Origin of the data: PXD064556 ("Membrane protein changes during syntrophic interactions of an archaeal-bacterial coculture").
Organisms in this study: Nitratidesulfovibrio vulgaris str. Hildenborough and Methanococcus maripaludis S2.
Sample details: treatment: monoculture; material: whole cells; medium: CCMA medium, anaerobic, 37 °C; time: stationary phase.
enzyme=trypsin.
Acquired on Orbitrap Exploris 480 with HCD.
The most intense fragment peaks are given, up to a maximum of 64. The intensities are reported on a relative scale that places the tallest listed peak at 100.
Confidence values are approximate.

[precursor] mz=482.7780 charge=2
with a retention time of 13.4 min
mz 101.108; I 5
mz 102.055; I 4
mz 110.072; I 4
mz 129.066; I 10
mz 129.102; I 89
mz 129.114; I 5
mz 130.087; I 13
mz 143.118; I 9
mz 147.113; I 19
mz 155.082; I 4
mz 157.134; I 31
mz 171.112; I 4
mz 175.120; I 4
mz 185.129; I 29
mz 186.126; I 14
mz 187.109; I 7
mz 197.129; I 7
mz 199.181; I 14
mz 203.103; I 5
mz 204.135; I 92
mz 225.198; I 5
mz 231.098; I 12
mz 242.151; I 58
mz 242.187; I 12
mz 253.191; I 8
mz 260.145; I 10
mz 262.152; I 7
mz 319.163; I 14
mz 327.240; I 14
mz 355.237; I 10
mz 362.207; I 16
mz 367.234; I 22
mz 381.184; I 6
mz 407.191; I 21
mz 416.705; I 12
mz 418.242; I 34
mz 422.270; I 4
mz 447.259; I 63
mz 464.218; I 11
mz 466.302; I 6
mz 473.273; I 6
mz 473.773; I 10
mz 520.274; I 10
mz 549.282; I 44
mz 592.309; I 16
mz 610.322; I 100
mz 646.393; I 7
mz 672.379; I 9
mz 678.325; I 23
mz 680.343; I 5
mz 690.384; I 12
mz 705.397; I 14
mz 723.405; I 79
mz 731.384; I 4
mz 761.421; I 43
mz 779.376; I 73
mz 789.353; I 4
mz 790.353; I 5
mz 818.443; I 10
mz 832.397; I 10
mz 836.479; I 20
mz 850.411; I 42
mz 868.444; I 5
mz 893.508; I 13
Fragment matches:
y1 +K 147.113
y2 +G 204.135
y3 +D 319.163
y5 +KY 610.322
y6 +I 723.405
y6++ 362.207
y8 +GL 893.508
y8++ 447.259
b2 +AG 129.066
b3 +L 242.151
b4 +I 355.237
b6 +KY 646.393
b7 +D 761.421
b8 +G 818.443
y1-H2O 129.102
y1-NH3 130.087
y2-H2O 186.126
y2-NH3 187.109
y4-H2O 464.218
y5-H2O 592.309
y6-H2O 705.397
b5-NH3 466.302
a4 327.240
parent-H2O++ 473.773
internal-GL-CO 143.118
internal-GL 171.112
internal-IK 242.187
internal-KYD 407.191
internal-IKYD 520.274
imm. K 101.108
Proposed peptide: AGLIKYDGK (prob. 99%)
Modified residues: none; Molecular formula: C44H73N11O13; Calculated monoisotopic mass: 963.5389 Da; Error: +2.6 ppm; Cleavages seen: 7 of 8; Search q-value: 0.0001; Protein match: GTP1/OBG family:ATP/GTP-binding site motif A (P-loop):TGS domain (MMP1122, Q6LY69); Position in protein: 260-268; Protein's organism: Methanococcus maripaludis; Residues whose order the peaks leave open: K5-Y6
Looks chimeric with: IATEMGVSR (2+), giving y1 175.120, b2 185.129, y2 262.152, y4 418.242, y5 549.282, y6 678.325, y7 779.376, y8 850.411